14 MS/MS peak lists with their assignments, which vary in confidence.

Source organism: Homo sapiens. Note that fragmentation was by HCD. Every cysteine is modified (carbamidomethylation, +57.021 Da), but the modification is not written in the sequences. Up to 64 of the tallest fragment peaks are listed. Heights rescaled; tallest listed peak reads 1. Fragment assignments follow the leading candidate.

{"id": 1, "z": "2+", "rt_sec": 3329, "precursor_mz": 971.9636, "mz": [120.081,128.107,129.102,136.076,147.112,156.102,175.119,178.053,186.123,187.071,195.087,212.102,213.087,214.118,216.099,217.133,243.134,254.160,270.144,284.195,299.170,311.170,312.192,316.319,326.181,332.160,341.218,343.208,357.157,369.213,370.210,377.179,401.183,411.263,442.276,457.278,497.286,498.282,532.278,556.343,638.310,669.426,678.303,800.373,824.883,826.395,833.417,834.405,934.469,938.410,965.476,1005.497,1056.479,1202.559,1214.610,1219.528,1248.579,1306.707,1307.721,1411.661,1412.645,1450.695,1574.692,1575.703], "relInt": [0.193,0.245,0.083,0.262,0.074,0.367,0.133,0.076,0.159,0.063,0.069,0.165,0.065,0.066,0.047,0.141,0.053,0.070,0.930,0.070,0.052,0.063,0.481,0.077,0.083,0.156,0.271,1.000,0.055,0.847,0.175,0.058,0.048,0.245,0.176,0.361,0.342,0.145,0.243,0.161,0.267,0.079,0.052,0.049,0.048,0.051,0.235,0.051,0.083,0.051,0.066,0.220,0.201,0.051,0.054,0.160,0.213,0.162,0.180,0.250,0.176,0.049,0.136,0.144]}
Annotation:
343.208  y3+
442.276  y4+
833.417  y8+
934.469  y9+
1005.497  y10+
1248.579  y12+
1411.661  y13+
1574.692  y14+
156.102  b1+
270.144  b2+
369.213  b3+
532.278  b4+
938.410  b7+
326.181  y3-NH3+
678.303  b5-NH3+
128.107  a1+
341.218  a3+
186.123  internal NV-CO
214.118  internal NV
216.099  internal TGG
254.160  internal PR
377.179  internal NVY
136.076  imm Y
1575.703  y14+ isotope
Putative peptide: [Acetyl]-INVYYNEATGGNYVPRA [confident, 99%]

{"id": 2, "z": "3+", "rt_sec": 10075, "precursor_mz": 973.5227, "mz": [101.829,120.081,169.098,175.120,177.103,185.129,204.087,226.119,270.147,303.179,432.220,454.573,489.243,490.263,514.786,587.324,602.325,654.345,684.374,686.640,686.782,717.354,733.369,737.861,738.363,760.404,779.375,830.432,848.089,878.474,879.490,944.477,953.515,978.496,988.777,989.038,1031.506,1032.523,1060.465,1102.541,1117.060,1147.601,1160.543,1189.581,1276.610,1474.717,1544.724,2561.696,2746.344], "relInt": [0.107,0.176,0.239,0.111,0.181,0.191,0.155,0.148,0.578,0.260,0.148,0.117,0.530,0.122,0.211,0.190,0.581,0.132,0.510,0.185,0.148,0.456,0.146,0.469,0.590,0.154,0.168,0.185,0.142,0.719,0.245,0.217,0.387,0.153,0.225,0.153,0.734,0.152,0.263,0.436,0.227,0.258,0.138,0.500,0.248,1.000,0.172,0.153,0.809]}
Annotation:
175.120  y1+
303.179  y2+
432.220  y3+
489.243  y4+
602.325  y5+
717.354  y6+
830.432  y7+
944.477  y8+
1031.506  y9+
1102.541  y10+
1189.581  y11+
1276.610  y12+
1474.717  y14+
737.861  y14++
1117.060  y22++
185.129  b2+
779.375  y15-H2O++
169.098  internal PA
270.147  internal TPA
490.263  internal PPPPT
738.363  y14++ isotope
Putative peptide: ALLPPPPPPPPTPATPTSSASNLDLGEQR [confident, 99%]

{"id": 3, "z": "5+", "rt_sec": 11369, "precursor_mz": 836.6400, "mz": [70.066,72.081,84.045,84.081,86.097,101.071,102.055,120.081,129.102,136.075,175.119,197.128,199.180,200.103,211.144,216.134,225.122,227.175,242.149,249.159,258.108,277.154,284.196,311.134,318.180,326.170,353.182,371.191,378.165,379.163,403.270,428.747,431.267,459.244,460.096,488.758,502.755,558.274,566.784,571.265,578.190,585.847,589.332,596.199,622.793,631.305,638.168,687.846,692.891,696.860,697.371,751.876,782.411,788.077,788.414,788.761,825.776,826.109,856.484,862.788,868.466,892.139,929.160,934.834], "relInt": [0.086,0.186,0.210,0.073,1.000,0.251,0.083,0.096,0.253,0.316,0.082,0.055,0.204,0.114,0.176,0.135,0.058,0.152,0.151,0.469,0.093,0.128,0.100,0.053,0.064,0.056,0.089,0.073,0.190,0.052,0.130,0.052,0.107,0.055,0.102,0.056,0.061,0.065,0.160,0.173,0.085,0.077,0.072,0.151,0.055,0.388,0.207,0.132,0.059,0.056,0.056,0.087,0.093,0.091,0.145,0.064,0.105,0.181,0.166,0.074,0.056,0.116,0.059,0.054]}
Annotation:
175.119  y1+
856.484  y8+
428.747  y8++
585.847  y11++
692.891  y13++
788.077  y21+++
825.776  y22+++
868.466  y23+++
892.139  y24+++
934.834  y25+++
129.102  b2++
326.170  internal PDL
353.182  internal EIQ-H2O
371.191  internal EIQ
70.066  imm P
72.081  imm V
84.045  imm E-H2O
84.081  imm K-NH3
86.097  imm L/I
101.071  imm Q
102.055  imm E
788.414  y21+++ isotope
826.109  y22+++ isotope
Putative peptide: KKLHEEEIQELQAQIQEQHVQIDVDVSKPDLTAALR [probable, 90%]

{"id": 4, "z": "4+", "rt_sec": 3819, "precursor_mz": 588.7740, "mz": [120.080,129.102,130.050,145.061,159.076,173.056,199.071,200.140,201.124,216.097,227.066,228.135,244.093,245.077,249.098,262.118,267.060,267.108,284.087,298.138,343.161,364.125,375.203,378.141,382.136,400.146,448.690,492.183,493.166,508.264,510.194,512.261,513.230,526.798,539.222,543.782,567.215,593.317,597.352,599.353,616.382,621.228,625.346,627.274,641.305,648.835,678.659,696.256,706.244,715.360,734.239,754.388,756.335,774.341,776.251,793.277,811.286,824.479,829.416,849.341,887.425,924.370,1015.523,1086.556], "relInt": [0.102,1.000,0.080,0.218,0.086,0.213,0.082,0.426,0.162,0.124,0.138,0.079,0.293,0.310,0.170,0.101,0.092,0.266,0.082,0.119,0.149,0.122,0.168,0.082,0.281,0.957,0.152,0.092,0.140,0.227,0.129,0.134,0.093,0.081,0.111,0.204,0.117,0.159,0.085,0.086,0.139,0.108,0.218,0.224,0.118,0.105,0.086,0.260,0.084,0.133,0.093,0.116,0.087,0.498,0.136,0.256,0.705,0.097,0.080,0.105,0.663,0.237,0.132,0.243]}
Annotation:
400.146  y3+
513.230  y4+
627.274  y5+
774.341  y6+
887.425  y7+
1015.523  y8+
508.264  y8++
1086.556  y9+
543.782  y9++
593.317  y10++
173.056  b2+
567.215  b5+
696.256  b6+
811.286  b7+
924.370  b8+
245.077  y2-H2O+
382.136  y3-H2O+
756.335  y6-H2O+
648.835  y11-H2O++
284.087  b3-H2O+
793.277  b7-H2O+
145.061  a2+
539.222  a5+
200.140  internal AK
216.097  internal NE-CO
228.135  internal LN
244.093  internal NE
249.098  internal HE-H2O
262.118  internal FN
267.108  internal HE
343.161  internal DLN
375.203  internal LFN
510.194  internal QHED
512.261  internal FNIH
120.080  imm F
Putative peptide: DGEQHEDLNEVAKLFNIHED [confident, 99%]

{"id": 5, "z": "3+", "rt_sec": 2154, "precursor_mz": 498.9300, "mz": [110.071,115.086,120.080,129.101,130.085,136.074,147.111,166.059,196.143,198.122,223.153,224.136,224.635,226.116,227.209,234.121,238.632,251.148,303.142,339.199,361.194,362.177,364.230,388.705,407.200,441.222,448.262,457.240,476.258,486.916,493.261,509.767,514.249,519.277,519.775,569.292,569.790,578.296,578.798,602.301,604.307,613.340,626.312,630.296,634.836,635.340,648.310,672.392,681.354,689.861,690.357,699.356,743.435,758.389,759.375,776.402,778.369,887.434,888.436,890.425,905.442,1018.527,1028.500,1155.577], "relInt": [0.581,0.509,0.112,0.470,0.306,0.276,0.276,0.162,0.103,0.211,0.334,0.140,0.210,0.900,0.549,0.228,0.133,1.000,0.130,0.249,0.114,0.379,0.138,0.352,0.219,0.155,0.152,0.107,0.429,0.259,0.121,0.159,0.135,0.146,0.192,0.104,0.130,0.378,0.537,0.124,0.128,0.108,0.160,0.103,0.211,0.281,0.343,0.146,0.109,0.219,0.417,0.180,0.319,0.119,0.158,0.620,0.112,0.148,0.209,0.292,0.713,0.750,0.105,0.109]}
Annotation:
147.111  y1+
457.240  y3+
613.340  y4+
776.402  y5+
388.705  y5++
905.442  y6+
1018.527  y7+
509.767  y7++
1155.577  y8+
578.296  y8++
634.836  y9++
226.116  b2+
339.199  b3+
476.258  b4+
238.632  b4++
441.222  b7++
519.277  b8++
129.101  y1-H2O+
130.085  y1-NH3+
759.375  y5-NH3+
887.434  y6-H2O+
569.292  y8-H2O++
689.861  y10-H2O++
690.357  y10-NH3++
198.122  a2+
448.262  a4+
223.153  internal LH-CO
251.148  internal LH
364.230  internal LHL
630.296  internal YRFY
110.071  imm H
120.080  imm F
136.074  imm Y
519.775  b8++ isotope
569.790  y8-H2O++ isotope
578.798  y8++ isotope
635.340  y9++ isotope
888.436  y6-H2O+ isotope
Putative peptide: PQLHLEYRFYK at M+1 [probable, 90%]

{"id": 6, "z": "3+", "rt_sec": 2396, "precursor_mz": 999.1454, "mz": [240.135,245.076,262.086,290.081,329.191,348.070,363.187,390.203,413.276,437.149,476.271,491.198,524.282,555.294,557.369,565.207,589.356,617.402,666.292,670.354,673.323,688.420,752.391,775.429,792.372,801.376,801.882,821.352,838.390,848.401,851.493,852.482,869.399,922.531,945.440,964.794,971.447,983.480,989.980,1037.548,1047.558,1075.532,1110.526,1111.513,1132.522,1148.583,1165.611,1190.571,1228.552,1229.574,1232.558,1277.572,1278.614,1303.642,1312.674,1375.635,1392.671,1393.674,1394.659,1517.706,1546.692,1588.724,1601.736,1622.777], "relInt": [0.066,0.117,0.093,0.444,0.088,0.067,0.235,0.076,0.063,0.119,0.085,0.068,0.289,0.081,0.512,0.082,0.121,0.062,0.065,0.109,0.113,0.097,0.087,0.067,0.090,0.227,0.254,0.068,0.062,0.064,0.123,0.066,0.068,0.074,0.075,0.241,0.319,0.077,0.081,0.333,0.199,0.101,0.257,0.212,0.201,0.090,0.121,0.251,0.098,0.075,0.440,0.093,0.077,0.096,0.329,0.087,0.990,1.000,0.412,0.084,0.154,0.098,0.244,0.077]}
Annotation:
363.187  y3+
476.271  y4+
589.356  y5+
688.420  y6+
851.493  y7+
922.531  y8+
1037.548  y9+
1165.611  y10+
1312.674  y11+
1601.736  y13+
801.376  y13++
1148.583  y10-NH3+
792.372  y13-H2O++
848.401  b7-H2O+
971.447  b16-NH3++
413.276  internal VLLS
437.149  internal CEF
565.207  internal CEFQ
801.882  y13++ isotope
Putative peptide: [Carbamyl]-SPYFINTSKGQKCEFQDAYVLLSEK [probable, 90%]

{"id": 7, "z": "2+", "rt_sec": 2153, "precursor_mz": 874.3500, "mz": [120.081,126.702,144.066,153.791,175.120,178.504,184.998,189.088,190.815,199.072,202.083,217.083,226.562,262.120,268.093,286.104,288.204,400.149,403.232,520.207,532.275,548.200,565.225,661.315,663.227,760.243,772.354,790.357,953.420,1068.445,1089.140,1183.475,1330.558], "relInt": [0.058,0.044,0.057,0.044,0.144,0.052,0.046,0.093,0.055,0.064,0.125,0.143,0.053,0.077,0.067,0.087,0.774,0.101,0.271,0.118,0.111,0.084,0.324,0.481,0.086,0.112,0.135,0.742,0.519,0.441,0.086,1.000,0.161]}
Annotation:
175.120  y1+
288.204  y2+
403.232  y3+
532.275  y4+
661.315  y5+
790.357  y6+
953.420  y7+
1068.445  y8+
1183.475  y9+
1330.558  y10+
217.083  b2+
565.225  b5+
772.354  y6-H2O+
199.072  b2-H2O+
286.104  b3-H2O+
400.149  b4-H2O+
548.200  b5-NH3+
663.227  b6-NH3+
189.088  a2+
202.083  internal SN
262.120  internal NF
120.081  imm F
Putative peptide: DTSNFDDYEEEDIR [confident, 99%]

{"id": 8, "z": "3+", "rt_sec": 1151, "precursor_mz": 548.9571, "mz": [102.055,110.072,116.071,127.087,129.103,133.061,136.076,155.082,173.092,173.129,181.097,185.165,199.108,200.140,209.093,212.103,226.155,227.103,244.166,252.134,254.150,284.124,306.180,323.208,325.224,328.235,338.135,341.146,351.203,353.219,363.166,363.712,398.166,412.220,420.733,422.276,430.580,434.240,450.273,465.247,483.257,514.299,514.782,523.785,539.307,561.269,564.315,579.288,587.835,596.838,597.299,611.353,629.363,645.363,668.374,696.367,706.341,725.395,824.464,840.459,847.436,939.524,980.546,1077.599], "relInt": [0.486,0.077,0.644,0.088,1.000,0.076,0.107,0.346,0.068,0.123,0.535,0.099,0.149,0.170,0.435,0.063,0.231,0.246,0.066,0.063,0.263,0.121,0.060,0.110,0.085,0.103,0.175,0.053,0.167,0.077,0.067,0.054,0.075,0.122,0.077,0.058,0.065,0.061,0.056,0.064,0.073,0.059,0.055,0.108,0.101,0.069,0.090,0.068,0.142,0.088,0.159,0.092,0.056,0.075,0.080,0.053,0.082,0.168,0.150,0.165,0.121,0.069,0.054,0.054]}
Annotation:
116.071  y1+
244.166  y2+
629.363  y6+
363.712  y7++
840.459  y9+
420.733  y9++
939.524  y10+
596.838  y13++
645.363  y14++
430.580  y14+++
227.103  b2+
706.341  b7+
226.155  y2-H2O+
611.353  y6-H2O+
306.180  y6-H2O++
412.220  y9-NH3++
1077.599  y12-H2O+
539.307  y12-H2O++
587.835  y13-H2O++
209.093  b2-H2O+
338.135  b3-H2O+
102.055  a1+
199.108  a2+
212.103  internal GGP
252.134  internal PPG
254.150  internal PGV
284.124  internal PGE
328.235  internal KAK
341.146  internal GPGE
351.203  internal PPGV
353.219  internal PGVV
450.273  internal PPGVV
483.257  internal PGEKA
Putative peptide: EPEPPGVVGGPGEKAKP [confident, 99%]

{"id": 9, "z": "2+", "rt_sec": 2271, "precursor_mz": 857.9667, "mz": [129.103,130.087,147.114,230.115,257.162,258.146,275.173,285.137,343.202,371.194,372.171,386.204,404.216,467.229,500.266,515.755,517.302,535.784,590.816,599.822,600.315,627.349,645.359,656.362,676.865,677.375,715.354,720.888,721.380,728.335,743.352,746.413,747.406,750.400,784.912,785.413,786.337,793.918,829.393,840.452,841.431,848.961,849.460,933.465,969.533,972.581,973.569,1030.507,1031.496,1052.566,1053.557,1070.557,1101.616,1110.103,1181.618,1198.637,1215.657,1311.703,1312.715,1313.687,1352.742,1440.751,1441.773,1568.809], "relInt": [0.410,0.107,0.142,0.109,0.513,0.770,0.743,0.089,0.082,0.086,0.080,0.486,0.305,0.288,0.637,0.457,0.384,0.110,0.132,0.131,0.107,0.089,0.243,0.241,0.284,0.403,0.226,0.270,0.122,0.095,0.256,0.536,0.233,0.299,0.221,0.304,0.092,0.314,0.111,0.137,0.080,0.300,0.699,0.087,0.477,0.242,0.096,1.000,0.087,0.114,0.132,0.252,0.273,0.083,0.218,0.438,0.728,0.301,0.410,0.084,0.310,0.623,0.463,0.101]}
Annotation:
147.114  y1+
275.173  y2+
404.216  y3+
517.302  y4+
645.359  y5+
746.413  y6+
972.581  y8+
1101.616  y9+
1215.657  y10+
1352.742  y11+
676.865  y11++
750.400  y12++
793.918  y13++
500.266  b4+
743.352  b6+
969.533  b8+
1070.557  b9+
535.784  b9++
1198.637  b10+
599.822  b10++
1311.703  b11+
656.362  b11++
1440.751  b12+
720.888  b12++
1568.809  b13+
784.912  b13++
129.103  y1-H2O+
130.087  y1-NH3+
257.162  y2-H2O+
258.146  y2-NH3+
386.204  y3-H2O+
627.349  y5-H2O+
785.413  y13-NH3++
1052.566  b9-H2O+
1053.557  b9-NH3+
1181.618  b10-NH3+
590.816  b10-H2O++
715.354  a6+
848.961  parent-H2O++
849.460  parent-NH3++
230.115  internal TQ
285.137  internal FH
343.202  internal LTQ
371.194  internal QLE
372.171  internal SFH
1312.715  b11+ isotope
Putative peptide: KSFHNELLTQLEQK [confident, 99%]

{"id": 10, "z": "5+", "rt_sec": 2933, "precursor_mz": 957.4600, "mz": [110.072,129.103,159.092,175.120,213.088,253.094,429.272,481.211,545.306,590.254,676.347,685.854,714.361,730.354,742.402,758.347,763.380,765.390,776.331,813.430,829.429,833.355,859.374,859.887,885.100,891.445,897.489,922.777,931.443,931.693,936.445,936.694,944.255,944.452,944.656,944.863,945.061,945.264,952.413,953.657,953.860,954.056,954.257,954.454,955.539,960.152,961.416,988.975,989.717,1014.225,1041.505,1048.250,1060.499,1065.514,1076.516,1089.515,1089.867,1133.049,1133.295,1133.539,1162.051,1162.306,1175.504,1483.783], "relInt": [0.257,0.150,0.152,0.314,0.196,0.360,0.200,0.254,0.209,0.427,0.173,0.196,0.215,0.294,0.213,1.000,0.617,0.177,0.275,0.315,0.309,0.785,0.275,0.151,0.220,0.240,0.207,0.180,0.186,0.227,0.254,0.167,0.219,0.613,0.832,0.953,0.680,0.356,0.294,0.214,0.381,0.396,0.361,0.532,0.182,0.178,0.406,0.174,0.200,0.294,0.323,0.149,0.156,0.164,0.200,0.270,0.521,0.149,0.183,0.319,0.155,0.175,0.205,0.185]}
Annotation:
175.120  y1+
590.254  y5+
776.331  y6+
833.355  y7+
961.416  y8+
481.211  y8++
1060.499  y9+
1175.504  y10+
758.347  y13++
859.374  y15++
952.413  y16++
1065.514  y18++
953.860  parent-H2O^5
954.056  parent-NH3^5
159.092  imm W
954.257  parent-NH3^5 isotope
954.454  parent-NH3^5 2nd isotope
Putative peptide: [Acetyl]-SMEQIRRIMRPTDVPDQGLLCDLLWSDPDKDVQGWGENDR [probable, 90%]

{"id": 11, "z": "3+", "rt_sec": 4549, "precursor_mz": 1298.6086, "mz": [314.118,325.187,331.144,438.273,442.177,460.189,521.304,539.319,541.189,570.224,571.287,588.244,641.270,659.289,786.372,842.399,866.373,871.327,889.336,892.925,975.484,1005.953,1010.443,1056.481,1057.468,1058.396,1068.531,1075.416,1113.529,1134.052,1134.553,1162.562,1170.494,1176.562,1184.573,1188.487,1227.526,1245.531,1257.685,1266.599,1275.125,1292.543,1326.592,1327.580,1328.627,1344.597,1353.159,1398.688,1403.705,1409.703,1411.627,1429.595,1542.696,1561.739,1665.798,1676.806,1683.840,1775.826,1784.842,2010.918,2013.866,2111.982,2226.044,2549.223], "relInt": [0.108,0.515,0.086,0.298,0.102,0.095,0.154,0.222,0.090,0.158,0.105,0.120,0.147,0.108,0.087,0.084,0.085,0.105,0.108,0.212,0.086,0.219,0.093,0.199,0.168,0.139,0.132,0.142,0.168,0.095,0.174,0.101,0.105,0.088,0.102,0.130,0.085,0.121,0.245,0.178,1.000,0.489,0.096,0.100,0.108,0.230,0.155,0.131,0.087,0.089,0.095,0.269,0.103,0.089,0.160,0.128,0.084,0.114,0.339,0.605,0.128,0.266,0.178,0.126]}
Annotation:
866.373  y7+
1292.543  y11+
1429.595  y12+
1542.696  y13+
1784.842  y15+
892.925  y15++
2010.918  y17+
1005.953  y17++
2111.982  y18+
1056.481  y18++
1162.562  y20++
2549.223  y22+
1275.125  y22++
1353.159  y24++
1409.703  y25++
460.189  b4+
588.244  b5+
659.289  b6+
889.336  b8+
1075.416  b9+
1188.487  b10+
1245.531  b11+
1344.597  b12+
1266.599  y22-NH3++
314.118  b3-H2O+
442.177  b4-H2O+
570.224  b5-H2O+
641.270  b6-H2O+
871.327  b8-H2O+
1058.396  b9-NH3+
1170.494  b10-H2O+
1227.526  b11-H2O+
1326.592  b12-H2O+
1327.580  b12-NH3+
1398.688  b25-NH3++
325.187  internal VPQ
331.144  internal AMQ
438.273  internal PQVI
539.319  internal PQVIT
Putative peptide: EAMQQADDWLGVPQVITPEEIIHPDVDEHSVMTY at M+1 [probable, 90%]

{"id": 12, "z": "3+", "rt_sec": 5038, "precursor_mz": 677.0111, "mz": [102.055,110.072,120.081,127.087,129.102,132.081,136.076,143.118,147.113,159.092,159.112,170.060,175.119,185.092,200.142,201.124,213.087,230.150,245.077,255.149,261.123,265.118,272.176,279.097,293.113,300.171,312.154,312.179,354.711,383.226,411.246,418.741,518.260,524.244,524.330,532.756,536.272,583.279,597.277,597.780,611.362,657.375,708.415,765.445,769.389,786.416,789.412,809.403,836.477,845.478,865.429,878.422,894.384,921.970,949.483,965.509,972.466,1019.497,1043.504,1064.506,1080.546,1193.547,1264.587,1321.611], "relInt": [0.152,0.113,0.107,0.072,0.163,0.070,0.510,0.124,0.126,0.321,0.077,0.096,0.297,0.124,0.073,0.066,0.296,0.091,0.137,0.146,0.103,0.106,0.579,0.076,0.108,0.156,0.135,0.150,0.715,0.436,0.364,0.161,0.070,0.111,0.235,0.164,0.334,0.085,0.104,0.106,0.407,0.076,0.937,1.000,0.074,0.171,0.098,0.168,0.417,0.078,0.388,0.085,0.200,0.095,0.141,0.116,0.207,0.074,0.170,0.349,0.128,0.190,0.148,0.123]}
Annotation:
175.119  y1+
312.179  y2+
411.246  y3+
524.330  y4+
611.362  y5+
708.415  y6+
354.711  y6++
765.445  y7+
383.226  y7++
836.477  y8+
418.741  y8++
965.509  y9+
1080.546  y10+
865.429  y15++
921.970  y16++
300.171  b2+
657.375  b5+
786.416  b6+
949.483  b7+
1064.506  b8+
532.756  b8++
1193.547  b9+
597.277  b9++
1264.587  b10+
1321.611  b11+
769.389  b6-NH3+
524.244  b8-NH3++
272.176  a2+
185.092  internal PS
201.124  internal SI
230.150  internal TK
245.077  internal DE
265.118  internal EY-CO
279.097  internal YD
293.113  internal EY
102.055  imm E
110.072  imm H
136.076  imm Y
159.092  imm W
597.780  b9++ isotope
Putative peptide: WITKQEYDEAGPSIVHR [confident, 99%]

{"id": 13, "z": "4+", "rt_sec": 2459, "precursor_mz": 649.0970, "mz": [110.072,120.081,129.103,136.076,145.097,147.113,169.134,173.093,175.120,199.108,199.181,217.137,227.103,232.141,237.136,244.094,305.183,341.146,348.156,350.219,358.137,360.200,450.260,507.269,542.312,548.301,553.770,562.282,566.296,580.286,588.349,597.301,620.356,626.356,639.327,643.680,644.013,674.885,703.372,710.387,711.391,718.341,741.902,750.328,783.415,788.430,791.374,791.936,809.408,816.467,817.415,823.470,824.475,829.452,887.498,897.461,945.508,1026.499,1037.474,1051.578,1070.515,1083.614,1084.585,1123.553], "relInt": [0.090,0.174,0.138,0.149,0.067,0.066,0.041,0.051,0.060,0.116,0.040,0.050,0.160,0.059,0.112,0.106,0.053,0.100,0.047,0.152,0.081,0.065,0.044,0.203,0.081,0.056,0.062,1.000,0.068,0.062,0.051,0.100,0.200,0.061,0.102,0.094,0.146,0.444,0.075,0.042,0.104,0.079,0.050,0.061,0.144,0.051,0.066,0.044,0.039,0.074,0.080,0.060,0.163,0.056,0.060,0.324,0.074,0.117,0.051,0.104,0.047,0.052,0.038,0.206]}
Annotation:
175.120  y1+
232.141  y2+
360.200  y3+
507.269  y4+
620.356  y5+
783.415  y6+
897.461  y7+
1026.499  y8+
1123.553  y9+
562.282  y9++
553.770  y9-NH3++
639.327  y11-H2O++
217.137  a2+
145.097  internal AT-CO
173.093  internal AT
199.108  internal TP
227.103  internal PE
244.094  internal EN
341.146  internal PEN
120.081  imm F
136.076  imm Y
Putative peptide: LMVLLTSVVQGRATPENYLFQGR at M+1 [possible, 50%]; or LMVLLTSVVQ[Deamidated]GRATPENYLFQGR [possible, 40%]
The extra dalton could be deamidation or an isotope peak.

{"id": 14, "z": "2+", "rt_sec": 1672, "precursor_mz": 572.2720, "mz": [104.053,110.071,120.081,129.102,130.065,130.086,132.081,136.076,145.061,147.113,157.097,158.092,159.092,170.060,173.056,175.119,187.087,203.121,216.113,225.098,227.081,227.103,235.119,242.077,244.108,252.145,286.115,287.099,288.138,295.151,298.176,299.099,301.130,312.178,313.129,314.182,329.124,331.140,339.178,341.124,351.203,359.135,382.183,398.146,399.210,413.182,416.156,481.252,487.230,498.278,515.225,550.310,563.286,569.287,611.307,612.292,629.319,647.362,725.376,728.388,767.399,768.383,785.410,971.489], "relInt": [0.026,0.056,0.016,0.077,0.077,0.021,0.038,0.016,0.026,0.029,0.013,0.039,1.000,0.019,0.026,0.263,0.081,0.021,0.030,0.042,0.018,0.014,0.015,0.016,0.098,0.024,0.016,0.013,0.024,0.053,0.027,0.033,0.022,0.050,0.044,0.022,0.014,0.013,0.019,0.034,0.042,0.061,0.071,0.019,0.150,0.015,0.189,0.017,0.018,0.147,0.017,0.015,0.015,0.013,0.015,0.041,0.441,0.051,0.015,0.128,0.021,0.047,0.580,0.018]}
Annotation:
175.119  y1+
312.178  y2+
399.210  y3+
498.278  y4+
629.319  y5+
728.388  y6+
785.410  y7+
971.489  y8+
173.056  b2+
359.135  b3+
416.156  b4+
515.225  b5+
158.092  y1-NH3+
295.151  y2-NH3+
382.183  y3-NH3+
481.252  y4-NH3+
611.307  y5-H2O+
612.292  y5-NH3+
767.399  y7-H2O+
768.383  y7-NH3+
341.124  b3-H2O+
398.146  b4-H2O+
145.061  a2+
331.140  a3+
487.230  a5+
129.102  internal GV-CO
157.097  internal GV
216.113  internal GW-CO
225.098  internal SH
244.108  internal GW
288.138  internal GVM
301.130  internal GWG
104.053  imm M
110.071  imm H
159.092  imm W
Putative peptide: N[Deamidated]GWGVMVSHR [confident, 99%]